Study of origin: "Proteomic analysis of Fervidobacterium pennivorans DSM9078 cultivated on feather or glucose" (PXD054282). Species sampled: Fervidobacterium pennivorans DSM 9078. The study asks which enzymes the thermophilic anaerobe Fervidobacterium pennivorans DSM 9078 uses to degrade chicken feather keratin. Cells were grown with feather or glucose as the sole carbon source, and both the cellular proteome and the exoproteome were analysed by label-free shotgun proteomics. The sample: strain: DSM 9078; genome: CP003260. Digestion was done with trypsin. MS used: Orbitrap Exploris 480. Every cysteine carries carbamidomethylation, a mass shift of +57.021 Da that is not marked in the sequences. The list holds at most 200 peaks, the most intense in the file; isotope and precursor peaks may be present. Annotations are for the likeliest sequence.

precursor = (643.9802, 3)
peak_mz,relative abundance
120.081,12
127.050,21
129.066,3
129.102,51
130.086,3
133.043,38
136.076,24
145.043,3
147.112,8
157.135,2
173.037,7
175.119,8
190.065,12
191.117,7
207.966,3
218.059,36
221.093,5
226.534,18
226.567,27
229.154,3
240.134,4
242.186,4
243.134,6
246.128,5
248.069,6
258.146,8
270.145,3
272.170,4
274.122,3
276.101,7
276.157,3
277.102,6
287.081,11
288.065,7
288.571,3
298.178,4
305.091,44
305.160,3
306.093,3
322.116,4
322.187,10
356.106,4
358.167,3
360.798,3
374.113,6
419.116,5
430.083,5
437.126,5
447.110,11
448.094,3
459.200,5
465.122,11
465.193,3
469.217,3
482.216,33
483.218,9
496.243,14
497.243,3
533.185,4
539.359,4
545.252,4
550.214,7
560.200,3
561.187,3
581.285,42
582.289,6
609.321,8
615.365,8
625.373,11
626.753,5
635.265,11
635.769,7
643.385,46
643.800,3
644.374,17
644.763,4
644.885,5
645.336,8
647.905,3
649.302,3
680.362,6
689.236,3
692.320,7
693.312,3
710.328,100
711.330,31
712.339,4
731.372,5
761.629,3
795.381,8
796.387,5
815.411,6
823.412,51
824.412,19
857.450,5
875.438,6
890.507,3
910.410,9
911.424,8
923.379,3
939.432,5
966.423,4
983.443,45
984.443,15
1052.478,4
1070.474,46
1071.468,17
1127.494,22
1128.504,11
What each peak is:
- 129.102: y1-H2O
- 136.076: Y immonium
- 496.243: y4
- 910.410: y8
- 795.381: y7
- 147.112: y1
- 609.321: y5
- 258.146: y2-H2O
- 680.362: y6
- 796.387: y7 M+1
- 857.450: b8
- 242.186: b2
- 539.359: b5
- 276.157: y2
- 305.160: y5 2+
- 497.243: y4 M+1
- 130.086: y1-NH3
Suggested sequence: KIPTVM(+15.99)GNYDDAIGYEK [0.90]
Formula: C85H132N20O29S
Monoisotopic mass: 1928.9190 Da
Bond coverage: 10 of 16
Protein match: Phosphoesterase (Ferpe_0263, H9UA66)
Protein positions: 56-72
Taxon: Fervidobacterium pennivorans
Neutral mass: 1928.919 Da
Order not shown by the fragments: K1-I2, P3-V5, M6-N8, G14-Y15